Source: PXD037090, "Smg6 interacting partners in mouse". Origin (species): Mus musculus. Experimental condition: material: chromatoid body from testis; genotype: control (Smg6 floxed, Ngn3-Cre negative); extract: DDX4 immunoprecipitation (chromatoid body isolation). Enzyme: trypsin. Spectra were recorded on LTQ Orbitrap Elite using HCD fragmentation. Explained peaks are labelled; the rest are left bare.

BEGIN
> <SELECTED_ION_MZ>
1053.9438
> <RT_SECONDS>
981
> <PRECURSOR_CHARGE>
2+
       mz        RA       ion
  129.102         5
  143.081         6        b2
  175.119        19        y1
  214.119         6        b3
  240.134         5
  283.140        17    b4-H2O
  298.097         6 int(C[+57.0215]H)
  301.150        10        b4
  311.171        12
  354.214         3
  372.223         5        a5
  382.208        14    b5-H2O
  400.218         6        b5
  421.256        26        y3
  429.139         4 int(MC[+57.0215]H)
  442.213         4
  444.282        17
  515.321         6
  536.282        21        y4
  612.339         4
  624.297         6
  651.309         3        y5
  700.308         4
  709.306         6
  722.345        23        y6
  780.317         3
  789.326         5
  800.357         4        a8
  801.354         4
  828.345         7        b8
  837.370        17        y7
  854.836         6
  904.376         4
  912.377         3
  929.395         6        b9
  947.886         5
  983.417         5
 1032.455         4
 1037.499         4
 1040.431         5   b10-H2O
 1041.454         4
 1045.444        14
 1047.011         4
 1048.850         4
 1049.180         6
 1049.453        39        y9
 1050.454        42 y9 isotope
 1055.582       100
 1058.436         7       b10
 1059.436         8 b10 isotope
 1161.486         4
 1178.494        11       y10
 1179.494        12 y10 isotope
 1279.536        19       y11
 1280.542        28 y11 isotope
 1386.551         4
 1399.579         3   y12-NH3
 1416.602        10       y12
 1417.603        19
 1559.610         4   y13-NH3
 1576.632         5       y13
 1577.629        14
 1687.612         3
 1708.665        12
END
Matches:
* AAASVMC[+57.0215]HTEPDDADDFVR	firm, 99%
Elemental formula: C86H131N25O33S2
Backbone bonds with an ion: 15 of 18
From protein: Testis-expressed protein 30 (Tex30, Q3TUU5)
Residues: 107-125
Species: Mus musculus
Order taken from the database: P11-D12, F17-V18